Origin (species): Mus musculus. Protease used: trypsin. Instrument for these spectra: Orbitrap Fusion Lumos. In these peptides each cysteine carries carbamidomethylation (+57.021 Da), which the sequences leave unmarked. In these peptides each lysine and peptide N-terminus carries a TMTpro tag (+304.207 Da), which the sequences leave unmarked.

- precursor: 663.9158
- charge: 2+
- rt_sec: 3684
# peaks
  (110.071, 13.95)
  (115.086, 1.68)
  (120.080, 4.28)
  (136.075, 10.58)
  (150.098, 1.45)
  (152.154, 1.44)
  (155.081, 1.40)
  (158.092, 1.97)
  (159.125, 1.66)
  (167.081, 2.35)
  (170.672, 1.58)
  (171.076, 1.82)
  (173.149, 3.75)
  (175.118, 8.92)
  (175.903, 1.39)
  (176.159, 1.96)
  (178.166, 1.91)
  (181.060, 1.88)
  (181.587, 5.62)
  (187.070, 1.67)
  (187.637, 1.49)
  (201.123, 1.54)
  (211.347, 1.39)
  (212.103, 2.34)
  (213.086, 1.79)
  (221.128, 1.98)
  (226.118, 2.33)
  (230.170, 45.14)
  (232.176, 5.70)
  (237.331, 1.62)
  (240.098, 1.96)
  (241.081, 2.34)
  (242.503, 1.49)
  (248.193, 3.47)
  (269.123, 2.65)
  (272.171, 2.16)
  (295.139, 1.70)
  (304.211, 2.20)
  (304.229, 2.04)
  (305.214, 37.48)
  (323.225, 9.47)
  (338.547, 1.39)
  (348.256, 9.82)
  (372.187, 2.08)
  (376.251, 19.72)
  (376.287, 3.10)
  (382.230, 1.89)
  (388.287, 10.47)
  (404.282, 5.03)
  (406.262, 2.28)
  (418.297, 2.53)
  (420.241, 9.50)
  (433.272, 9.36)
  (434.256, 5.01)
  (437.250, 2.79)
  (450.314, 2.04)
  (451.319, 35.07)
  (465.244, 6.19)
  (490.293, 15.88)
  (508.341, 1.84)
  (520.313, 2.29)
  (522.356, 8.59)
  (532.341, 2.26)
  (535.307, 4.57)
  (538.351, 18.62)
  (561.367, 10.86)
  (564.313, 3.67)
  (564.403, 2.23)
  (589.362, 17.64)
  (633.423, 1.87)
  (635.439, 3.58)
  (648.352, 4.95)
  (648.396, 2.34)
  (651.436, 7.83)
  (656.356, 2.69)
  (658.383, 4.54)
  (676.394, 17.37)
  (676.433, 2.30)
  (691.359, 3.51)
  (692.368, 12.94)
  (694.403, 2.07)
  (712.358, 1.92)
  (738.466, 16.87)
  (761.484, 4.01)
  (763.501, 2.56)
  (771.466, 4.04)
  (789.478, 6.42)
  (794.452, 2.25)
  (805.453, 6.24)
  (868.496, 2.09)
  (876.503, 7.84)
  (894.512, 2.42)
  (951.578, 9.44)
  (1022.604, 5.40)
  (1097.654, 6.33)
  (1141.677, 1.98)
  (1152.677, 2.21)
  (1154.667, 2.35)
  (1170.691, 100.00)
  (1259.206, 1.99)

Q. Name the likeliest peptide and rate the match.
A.
* AGGVSLSK - very high

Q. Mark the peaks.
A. 305.214 cleaved tag, 348.256 a1, 376.251 b1, 433.272 b2, 451.319 y1, 490.293 b3, 538.351 y2, 561.367 a4, 589.362 b4, 633.423 y3-H2O, 648.396 a5, 651.436 y3, 658.383 b5-H2O, 676.394 b5, 738.466 y4, 761.484 a6, 771.466 b6-H2O, 789.478 b6, 876.503 b7, 951.578 y7

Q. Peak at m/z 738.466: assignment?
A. The peak at m/z 738.466 is assigned to y4, which represents the last 4 residues (SLSK), charge 1+.

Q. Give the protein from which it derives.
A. Protein-tyrosine sulfotransferase 1 (Tpst1, O70281), residues 275 to 282.

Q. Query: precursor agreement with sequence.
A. Theoretical m/z 663.9155; mass error +0.5 ppm.

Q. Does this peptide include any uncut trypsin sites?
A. Missed cleavages: none.